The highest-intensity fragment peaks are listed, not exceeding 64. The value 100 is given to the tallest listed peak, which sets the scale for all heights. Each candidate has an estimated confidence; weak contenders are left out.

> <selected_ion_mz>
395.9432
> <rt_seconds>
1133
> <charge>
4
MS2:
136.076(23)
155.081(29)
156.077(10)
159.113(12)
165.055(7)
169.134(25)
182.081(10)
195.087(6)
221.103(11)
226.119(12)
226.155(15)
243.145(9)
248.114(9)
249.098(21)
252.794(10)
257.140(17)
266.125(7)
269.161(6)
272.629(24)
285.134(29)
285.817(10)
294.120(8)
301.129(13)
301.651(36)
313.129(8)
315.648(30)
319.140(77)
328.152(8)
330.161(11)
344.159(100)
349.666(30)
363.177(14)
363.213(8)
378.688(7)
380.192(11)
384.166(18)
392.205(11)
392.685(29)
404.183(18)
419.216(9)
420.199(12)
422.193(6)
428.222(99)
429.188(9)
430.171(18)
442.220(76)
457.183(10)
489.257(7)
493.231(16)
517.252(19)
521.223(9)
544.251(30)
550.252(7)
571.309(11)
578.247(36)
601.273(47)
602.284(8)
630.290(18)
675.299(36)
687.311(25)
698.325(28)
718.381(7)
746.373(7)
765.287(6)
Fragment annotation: 182.08 y1, 319.14 y2, 544.25 y4, 272.63 y4^2, 601.27 y5, 698.33 y6, 349.67 y6^2, 285.13 b2, 422.19 b3, 493.23 b4, 630.29 b5, 315.65 b5^2, 687.31 b6, 344.16 b6^2, 392.69 b7^2, 442.22 b8^2, 301.13 y2-H2O, 429.19 y3-H2O, 430.17 y3-NH3, 404.18 b3-H2O, 257.14 a2, 155.08 int(GP), 195.09 int(HG), 226.12 int(PQ), 266.13 int(QH), 363.18 int(PQH), 380.19 int(PGPQ), 420.20 int(GPQH), 517.25 int(PGPQH), 136.08 imm. Y
Suggested sequence: HFHAHGPVPGPQHY (almost certain)
Modified residues: none; Calculated mass: 1579.7433 Da; Matched intensity: 61%; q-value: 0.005; Organism: Mus musculus; Precursor neutral mass: 1579.744 Da; Peptide ends: one end was not made by the enzyme; Residues the ladder does not order: H1-F2, P11-Q12

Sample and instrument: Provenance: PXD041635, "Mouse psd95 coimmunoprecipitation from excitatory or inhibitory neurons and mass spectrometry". Sample organism: Mus musculus. The study identifies PSD95-associated proteins in excitatory versus inhibitory neurons of mouse brain. A Cre-dependent PSD95-GFP knock-in was expressed in CaMKII-positive excitatory or vGAT-positive inhibitory neurons, and PSD95 complexes were pulled down with a GFP nanobody for proteomic analysis. Protein cleavage by trypsin. Fragmentation was carried out by HCD, with LTQ as the instrument.